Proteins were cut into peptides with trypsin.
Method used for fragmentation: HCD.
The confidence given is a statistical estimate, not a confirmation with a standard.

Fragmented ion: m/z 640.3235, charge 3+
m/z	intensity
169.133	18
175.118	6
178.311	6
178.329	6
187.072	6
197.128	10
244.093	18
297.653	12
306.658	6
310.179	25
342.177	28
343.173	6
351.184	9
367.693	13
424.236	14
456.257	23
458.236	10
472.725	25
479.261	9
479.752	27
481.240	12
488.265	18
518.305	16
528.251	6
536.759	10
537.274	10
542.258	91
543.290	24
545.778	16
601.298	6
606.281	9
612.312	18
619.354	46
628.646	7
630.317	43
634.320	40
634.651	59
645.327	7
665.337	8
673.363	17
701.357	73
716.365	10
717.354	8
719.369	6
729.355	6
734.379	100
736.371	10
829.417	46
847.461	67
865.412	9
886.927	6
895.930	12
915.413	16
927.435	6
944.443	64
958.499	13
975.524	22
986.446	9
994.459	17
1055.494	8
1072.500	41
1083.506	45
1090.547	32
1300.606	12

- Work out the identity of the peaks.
  y_6 734.379
b_7 701.357
y_7 847.461
b_9 944.443
prec-NH3^3 634.651
y_5 619.354
b_8 829.417
b_6 630.317
b_10 1072.500
prec-H2O^3 634.320
y_9 1090.547
b_7-H2O^2 342.177
y_8-NH3^2 479.752
y_5^2 310.179
b_9^2 472.725
b_5 543.290
b_4 456.257
y_8 975.524
QD internal 244.093
b_6-H2O 612.312
y_8^2 488.265
a_7 673.363
y_4 518.305
y_9^2 545.778
y_7^2 424.236
y_8-NH3 958.499
y_6^2 367.693
b_12 1300.606
y_6-H2O 716.365
b_10^2 536.759
b_7^2 351.184
y_8-H2O^2 479.261
y_6-NH3 717.354
y_11^2 645.327
b_16^2 886.927
b_3 343.173
b_6-H2O^2 306.658
y_10-NH3^2 601.298
DA internal 187.072

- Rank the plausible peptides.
  RDALSSAQDQLDTSQRK - very high

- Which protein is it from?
  Structural maintenance of chromosomes protein (RHTO0S_13e03224g, A0A061BG91, Rhodotorula toruloides), residues 447 to 463; it is shared, with other genes numbering 1.